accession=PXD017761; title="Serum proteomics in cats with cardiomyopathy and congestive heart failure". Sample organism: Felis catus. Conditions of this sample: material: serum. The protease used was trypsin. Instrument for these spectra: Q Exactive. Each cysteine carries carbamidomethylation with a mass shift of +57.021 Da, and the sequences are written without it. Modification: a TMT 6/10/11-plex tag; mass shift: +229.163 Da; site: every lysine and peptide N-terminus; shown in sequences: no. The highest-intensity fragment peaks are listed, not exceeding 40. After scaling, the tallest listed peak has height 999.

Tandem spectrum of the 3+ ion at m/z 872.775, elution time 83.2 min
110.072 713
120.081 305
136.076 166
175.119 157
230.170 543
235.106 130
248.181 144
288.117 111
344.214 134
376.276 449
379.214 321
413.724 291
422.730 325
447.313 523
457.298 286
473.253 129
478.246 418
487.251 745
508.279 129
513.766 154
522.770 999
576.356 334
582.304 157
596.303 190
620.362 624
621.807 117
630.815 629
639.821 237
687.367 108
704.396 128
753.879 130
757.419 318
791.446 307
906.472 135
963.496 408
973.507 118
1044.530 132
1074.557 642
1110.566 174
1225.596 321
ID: NLYHSEAFSIN[+0.9840]FGDSQEAK (prob. 0.98)
Elemental formula: C111[13C]8H176N26[15N]2O38
Intensity explained: 85%
Neutral mass: 2615.303 Da
Order not shown by the fragments: S15-Q16
Fragment annotation:
110.072,H immonium
120.081,F immonium
136.076,Y immonium
230.170,intact tag
235.106,internal FS
288.117,internal SEA
344.214,b1
376.276,y1
379.214,b4++
413.724,b5-H2O++
422.730,b5++
447.313,y2
457.298,b2
478.246,b6-H2O++
487.251,b6++
513.766,b7-H2O++
522.770,b7++
576.356,y3
596.303,b8++
620.362,b3
630.815,b9-H2O++
639.821,b9++
753.879,b11++
757.419,b4
791.446,y5
906.472,y6
963.496,y7
1044.530,b7
1110.566,y8
1225.596,y9